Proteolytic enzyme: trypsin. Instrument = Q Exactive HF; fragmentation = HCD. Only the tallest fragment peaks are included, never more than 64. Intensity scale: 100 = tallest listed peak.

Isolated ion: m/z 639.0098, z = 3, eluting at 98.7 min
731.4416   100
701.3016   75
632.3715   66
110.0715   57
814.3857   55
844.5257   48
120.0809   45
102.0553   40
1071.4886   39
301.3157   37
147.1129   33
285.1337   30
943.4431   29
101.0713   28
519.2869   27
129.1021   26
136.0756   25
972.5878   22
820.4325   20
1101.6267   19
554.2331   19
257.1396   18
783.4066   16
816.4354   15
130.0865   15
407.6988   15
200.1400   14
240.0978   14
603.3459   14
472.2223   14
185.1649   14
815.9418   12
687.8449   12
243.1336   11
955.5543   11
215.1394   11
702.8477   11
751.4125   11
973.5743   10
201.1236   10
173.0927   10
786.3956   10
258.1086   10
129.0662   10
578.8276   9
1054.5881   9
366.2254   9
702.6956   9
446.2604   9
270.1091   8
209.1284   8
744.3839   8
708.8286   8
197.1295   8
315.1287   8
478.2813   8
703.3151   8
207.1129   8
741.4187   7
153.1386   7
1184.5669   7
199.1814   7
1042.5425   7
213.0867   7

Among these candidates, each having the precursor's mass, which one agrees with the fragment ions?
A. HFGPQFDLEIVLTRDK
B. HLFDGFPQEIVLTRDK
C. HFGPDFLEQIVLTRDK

Pick C, HFGPDFLEQIVLTRDK. Matched b and y ions by option: 11 for A, 12 for B and 18 for C.

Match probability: 0.99
Peak annotations:
m/z 101.0713: imm Q
m/z 102.0553: imm E
m/z 110.0715: imm H
m/z 120.0809: imm F
m/z 129.1021: y1-H2O
m/z 130.0865: y1-NH3
m/z 147.1129: y1
m/z 197.1295: int. LT-H2O
m/z 213.0867: int. PD
m/z 215.1394: int. LT
m/z 240.0978: int. EQ-H2O
m/z 243.1336: int. LE
m/z 257.1396: a2
m/z 258.1086: int. EQ
m/z 270.1091: int. GPD
m/z 285.1337: b2
m/z 366.2254: y6^2
m/z 407.6988: b7^2
m/z 472.2223: b8^2
m/z 478.2813: y8-NH3^2
m/z 519.2869: y4
m/z 554.2331: b5
m/z 632.3715: y5
m/z 701.3016: b6
m/z 731.4416: y6
m/z 786.3956: a7
m/z 814.3857: b7
m/z 815.9418: y14^2
m/z 844.5257: y7
m/z 943.4431: b8
m/z 955.5543: y8-NH3
m/z 972.5878: y8
m/z 1071.4886: b9
m/z 1101.6267: y9
m/z 1184.5669: b10